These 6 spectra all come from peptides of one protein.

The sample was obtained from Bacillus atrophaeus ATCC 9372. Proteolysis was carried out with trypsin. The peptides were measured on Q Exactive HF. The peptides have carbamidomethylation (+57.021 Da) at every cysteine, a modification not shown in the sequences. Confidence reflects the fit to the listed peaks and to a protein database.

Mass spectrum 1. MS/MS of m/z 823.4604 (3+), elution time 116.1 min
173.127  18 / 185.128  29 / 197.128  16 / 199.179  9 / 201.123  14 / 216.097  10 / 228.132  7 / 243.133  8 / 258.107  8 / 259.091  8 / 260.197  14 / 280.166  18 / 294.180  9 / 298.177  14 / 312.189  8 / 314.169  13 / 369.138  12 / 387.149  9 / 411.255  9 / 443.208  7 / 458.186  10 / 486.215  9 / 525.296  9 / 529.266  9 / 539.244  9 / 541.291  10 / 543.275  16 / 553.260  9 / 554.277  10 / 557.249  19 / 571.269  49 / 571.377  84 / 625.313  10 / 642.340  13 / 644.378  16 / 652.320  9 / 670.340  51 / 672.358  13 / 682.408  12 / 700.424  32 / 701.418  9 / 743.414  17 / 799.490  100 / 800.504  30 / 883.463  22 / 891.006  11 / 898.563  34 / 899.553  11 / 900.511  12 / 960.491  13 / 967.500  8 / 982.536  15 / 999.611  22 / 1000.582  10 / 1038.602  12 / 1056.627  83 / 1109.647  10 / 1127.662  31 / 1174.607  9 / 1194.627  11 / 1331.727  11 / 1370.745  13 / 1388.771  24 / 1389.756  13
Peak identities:
173.127 → internal VT-CO
185.128 → b2+
197.128 → internal VP
201.123 → internal VT
228.132 → internal GAV
243.133 → internal IE
258.107 → internal EGA
259.091 → internal EE
260.197 → y2+
280.166 → internal PVT-H2O
294.180 → internal PTI-H2O
298.177 → internal PVT
312.189 → internal PTI
314.169 → b3+
387.149 → internal EEGA
443.208 → b4+
543.275 → a6+
553.260 → b6-H2O+
571.269 → b6+
571.377 → y5+
642.340 → a7+
652.320 → b7-H2O+
670.340 → b7+
682.408 → y6-H2O+
700.424 → y6+
799.490 → y7+
891.006 → y18-H2O++
898.563 → y8+
967.500 → b10+
999.611 → y9+
1038.602 → y10-H2O+
1056.627 → y10+
1109.647 → y11-H2O+
1127.662 → y11+
1194.627 → b13+
1370.745 → y14-H2O+
1388.771 → y14+
Candidate sequences:
#1 AIEEGAVPVTLGGFAGTVVEPTILK: confident

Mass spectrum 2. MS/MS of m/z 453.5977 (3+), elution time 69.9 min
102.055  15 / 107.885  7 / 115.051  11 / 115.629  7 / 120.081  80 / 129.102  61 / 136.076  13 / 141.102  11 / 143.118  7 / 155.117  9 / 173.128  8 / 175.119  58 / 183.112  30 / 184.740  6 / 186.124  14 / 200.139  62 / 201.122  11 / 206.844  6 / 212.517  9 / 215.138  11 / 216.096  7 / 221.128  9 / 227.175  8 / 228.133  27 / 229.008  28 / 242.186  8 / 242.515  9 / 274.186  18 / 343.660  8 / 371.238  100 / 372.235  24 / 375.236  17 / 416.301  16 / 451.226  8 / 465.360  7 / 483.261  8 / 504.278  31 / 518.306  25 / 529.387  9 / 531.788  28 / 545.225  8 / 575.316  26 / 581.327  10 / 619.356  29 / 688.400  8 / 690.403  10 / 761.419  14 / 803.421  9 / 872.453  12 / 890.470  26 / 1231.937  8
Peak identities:
102.055 → immonium E
120.081 → immonium F
175.119 → y1+
186.124 → y3++
200.139 → a2+
227.175 → internal II
228.133 → b2+
242.186 → internal IK
274.186 → y2+
371.238 → y3+
518.306 → y4+
581.327 → b5-NH3+
619.356 → y5+
761.419 → y7+
872.453 → y8-H2O+
890.470 → y8+
Candidate sequences:
#1 NIIKEAATFPVR: confident

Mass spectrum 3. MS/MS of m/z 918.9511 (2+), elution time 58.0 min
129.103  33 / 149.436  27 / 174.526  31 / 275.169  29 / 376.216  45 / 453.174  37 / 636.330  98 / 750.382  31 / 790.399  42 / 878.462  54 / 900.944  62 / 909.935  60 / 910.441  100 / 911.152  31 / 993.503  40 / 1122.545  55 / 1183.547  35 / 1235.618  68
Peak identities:
129.103 → y1-H2O+
275.169 → y2+
376.216 → y3+
636.330 → y5+
750.382 → y6+
790.399 → y14++
878.462 → y7+
909.935 → precursor-H2O++
910.441 → precursor-NH3++
993.503 → y8+
1122.545 → y9+
1183.547 → b12-H2O+
1235.618 → y10+
Candidate sequences:
#1 EGAGSSLLEDKNPYTQK: confident

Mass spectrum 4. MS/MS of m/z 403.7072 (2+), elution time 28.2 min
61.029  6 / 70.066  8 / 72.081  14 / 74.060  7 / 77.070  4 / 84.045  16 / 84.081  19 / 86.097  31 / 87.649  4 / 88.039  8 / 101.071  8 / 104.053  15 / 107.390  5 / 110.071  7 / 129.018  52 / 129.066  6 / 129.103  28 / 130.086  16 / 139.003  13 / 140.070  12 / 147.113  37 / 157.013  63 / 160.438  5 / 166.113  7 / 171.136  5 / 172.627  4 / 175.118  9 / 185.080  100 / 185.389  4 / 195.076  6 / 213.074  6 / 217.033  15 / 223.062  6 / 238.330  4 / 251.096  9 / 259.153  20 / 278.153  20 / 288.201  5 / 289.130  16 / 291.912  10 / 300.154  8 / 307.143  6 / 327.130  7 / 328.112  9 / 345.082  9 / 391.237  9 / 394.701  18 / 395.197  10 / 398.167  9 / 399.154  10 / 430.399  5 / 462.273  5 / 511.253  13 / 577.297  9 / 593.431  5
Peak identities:
74.060 → immonium T
84.045 → immonium Q-NH3
84.081 → immonium K-NH3
86.097 → immonium L/I
88.039 → immonium D
101.071 → a1+
104.053 → immonium M
129.103 → y1-H2O+
130.086 → y1-NH3+
147.113 → y1+
278.153 → y2+
300.154 → internal DAL
327.130 → b3-H2O+
328.112 → b3-NH3+
391.237 → y3+
394.701 → precursor-H2O++
395.197 → precursor-NH3++
398.167 → b4-H2O+
399.154 → b4-NH3+
462.273 → y4+
511.253 → b5-H2O+
577.297 → y5+
Candidate sequences:
#1 QTDALMK: confident

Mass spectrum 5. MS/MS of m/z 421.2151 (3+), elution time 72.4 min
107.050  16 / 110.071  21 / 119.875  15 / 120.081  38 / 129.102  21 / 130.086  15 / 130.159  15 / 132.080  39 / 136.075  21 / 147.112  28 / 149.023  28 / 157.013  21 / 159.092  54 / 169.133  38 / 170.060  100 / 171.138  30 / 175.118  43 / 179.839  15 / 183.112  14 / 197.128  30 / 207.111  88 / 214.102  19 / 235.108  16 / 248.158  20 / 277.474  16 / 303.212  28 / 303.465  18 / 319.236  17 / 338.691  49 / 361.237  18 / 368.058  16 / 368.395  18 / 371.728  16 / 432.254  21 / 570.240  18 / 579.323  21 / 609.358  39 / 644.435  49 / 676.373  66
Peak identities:
120.081 → immonium F
159.092 → immonium W
175.118 → y1+
303.212 → y2+
338.691 → y5++
432.254 → y3+
579.323 → y4+
676.373 → y5+
Candidate sequences:
#1 WDAVNPFEKR: confident

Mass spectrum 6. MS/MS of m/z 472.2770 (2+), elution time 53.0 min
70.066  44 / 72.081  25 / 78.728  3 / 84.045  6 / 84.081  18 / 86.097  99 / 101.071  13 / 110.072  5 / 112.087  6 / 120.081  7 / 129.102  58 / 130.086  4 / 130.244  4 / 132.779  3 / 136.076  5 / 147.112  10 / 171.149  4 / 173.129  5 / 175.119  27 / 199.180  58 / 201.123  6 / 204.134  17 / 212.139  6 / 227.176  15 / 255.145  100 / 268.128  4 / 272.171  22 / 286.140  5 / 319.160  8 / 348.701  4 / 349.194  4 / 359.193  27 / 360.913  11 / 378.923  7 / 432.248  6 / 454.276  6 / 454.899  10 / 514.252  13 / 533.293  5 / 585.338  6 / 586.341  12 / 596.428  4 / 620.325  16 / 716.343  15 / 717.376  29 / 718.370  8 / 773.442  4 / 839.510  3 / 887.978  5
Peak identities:
70.066 → immonium P
84.081 → immonium K-NH3
86.097 → immonium L/I
129.102 → y1-H2O+
130.086 → y1-NH3+
147.112 → y1+
199.180 → a2+
204.134 → y2+
227.176 → b2+
268.128 → internal PST-H2O
286.140 → internal PST
319.160 → y3+
359.193 → y7++
432.248 → y4+
514.252 → internal PSTID
533.293 → y5+
620.325 → y6+
717.376 → y7+
Candidate sequences:
#1 ILPSTIDGK: confident

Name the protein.
Aldehyde dehydrogenase (BATR1942_01265, A0ABM5LTM7).

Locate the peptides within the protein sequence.
EGAGSSLLEDKNPYTQK (18-34), WDAVNPFEKR (61-70), NIIKEAATFPVR (111-122), ILPSTIDGK (127-135), QTDALMK (334-340), AIEEGAVPVTLGGFAGTVVEPTILK (345-369).

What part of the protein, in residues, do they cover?
Sequence coverage is 16% (80 of 485 residues).